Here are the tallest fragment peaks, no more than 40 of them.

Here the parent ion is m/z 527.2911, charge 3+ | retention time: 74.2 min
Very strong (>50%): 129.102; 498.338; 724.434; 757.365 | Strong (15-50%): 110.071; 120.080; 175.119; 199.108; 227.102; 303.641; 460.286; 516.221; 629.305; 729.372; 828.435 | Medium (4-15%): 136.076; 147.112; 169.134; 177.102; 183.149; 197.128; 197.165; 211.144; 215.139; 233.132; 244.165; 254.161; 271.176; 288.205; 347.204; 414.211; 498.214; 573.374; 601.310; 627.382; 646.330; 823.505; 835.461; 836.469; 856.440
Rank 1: unidentified
Measured neutral mass: 1578.851 Da

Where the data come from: Species listed for the study: Caenorhabditis elegans and Homo sapiens. Proteins were proteolysed with trypsin. Tandem mass spectra were obtained on Q Exactive HF by means of HCD fragmentation.